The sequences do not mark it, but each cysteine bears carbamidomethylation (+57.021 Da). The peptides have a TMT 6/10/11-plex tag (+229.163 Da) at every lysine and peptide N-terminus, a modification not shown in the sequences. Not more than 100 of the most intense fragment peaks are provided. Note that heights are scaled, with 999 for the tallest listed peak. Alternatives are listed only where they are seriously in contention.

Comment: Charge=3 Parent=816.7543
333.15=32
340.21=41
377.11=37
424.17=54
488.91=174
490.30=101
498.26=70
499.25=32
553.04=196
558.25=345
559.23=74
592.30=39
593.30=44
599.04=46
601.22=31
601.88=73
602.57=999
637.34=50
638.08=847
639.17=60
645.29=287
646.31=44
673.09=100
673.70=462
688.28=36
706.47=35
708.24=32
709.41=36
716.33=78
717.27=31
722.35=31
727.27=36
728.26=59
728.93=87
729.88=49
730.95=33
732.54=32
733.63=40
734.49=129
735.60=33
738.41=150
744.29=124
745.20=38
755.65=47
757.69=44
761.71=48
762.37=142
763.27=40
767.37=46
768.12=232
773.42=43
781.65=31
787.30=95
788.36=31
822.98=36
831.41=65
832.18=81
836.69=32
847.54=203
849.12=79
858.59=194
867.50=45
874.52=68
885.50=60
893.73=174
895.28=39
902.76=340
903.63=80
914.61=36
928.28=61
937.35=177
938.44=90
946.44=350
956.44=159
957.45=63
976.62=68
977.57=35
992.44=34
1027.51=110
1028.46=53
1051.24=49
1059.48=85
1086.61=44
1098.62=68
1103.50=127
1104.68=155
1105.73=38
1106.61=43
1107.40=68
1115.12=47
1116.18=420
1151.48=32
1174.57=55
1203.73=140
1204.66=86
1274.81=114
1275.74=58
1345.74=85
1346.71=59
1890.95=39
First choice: FLPFIEQVAADNSAASPEIAE, 99%
Modifications: only the fixed ones | Elemental formula: C108[13C]4H171N24[15N]O36 | Error: -0.5 ppm | Matched intensity: 60% | Backbone bonds with an ion: 15 of 20 | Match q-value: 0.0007 | From protein: Cyanate lyase C-terminal domain-containing protein (PCAL00307_LOCUS7140, A0A7S3ZS37) | Species: Pelagomonas calceolata | Measured neutral mass: 2447.241 Da
Peaks accounted for: 377.11 (b_1), 488.91 (b_6 2+), 490.30 (b_2), 553.04 (b_7 2+), 558.25 (y_5), 559.23 (y_5 isotope), 602.57 (b_8 2+), 638.08 (b_9 2+), 645.29 (y_6), 646.31 (y_6 isotope), 673.70 (b_10 2+), 706.47 (a_4), 716.33 (y_7), 717.27 (y_7 isotope), 734.49 (b_4), 735.60 (b_4 isotope), 787.30 (y_8), 788.36 (y_8 isotope), 847.54 (b_5), 874.52 (y_9), 893.73 (b_15-H2O 2+), 902.76 (b_15 2+), 946.44 (b_16 2+), 976.62 (b_6), 977.57 (b_6 isotope), 1059.48 (b_18 2+), 1086.61 (b_7-H2O), 1103.50 (y_11), 1104.68 (b_7), 1105.73 (b_7 isotope), 1106.61 (b_19-H2O 2+), 1174.57 (y_12), 1203.73 (b_8), 1204.66 (b_8 isotope), 1274.81 (b_9), 1275.74 (b_9 isotope), 1345.74 (b_10), 1346.71 (b_10 isotope), 1890.95 (b_16)

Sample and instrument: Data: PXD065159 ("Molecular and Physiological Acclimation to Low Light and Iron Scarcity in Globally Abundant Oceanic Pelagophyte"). The origin of the sample is Pelagomonas calceolata. The sample: strain: CCMP1756; material: cells; medium: Aquil synthetic seawater; mixed conditions: iron replete, deplete and resupply at high and low light, day and night, plus pooled reference; fraction: 3. Digestion protease: trypsin. For these measurements the instrument was LTQ Orbitrap Velos and fragmentation was done by CID. Fragment m/z values are accurate only to about 0.5.